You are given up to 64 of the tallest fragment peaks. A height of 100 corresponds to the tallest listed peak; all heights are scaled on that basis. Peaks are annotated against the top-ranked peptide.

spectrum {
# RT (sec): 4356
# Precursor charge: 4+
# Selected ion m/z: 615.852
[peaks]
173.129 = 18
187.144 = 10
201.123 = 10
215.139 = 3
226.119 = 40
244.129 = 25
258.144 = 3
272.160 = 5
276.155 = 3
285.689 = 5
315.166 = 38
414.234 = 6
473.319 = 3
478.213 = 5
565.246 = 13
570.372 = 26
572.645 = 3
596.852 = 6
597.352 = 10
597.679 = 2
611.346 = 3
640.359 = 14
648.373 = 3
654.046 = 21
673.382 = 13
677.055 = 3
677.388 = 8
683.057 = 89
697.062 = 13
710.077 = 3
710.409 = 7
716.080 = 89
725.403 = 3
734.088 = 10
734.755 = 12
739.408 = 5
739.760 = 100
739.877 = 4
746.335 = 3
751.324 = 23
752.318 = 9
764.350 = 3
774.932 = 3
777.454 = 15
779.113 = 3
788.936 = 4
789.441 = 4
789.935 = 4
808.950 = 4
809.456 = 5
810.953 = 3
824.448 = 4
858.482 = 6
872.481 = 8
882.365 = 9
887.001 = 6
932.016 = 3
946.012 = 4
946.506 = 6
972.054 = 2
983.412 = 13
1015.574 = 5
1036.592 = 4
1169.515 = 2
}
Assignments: {"b2-H2O": 226.119, "b2": 244.129, "int(AVS)": 258.144, "y5++": 285.689, "b3": 315.166, "b4": 414.234, "y4": 473.319, "y5": 570.372, "y10++": 596.852, "precursor-H2O++++": 611.346, "y18+++": 654.046, "y19+++": 683.057, "y20+++": 716.080, "y21+++": 739.760, "y22+++": 777.454, "y14-NH3++": 808.950, "b9-H2O": 809.456, "y15-NH3++": 858.482, "b17++": 872.481, "y16-NH3++": 887.001, "b18++": 946.012, "b18++ 13C": 946.506, "y18-NH3++": 972.054, "y19-NH3++": 1015.574, "y9": 1036.592}
Plausible peptides:
#1 [Carbamyl]-SLAVSGLGVIGRDRYGVFPLRGK	0.99
Mods: carbamylation on the N-terminus | Formula: C110H182N34O30 | Theoretical neutral mass: 2459.3761 Da | Backbone bonds with an ion: 10 of 22 | Source protein: DNA topoisomerase 2-beta (TOP2B, Q02880) | Measured neutral mass: 2459.379 Da | Order not fixed by the main ion series: G6-D13, Y15-V17, L20-K23

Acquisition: The sample under study is from Homo sapiens. Experimental condition: strain: U2OS; treatment: hydroxyurea; time: 24 h; extract: His10-SUMO-2 conjugate purification (denaturing). Proteins were cut into peptides with trypsin. Peptides were fragmented with HCD.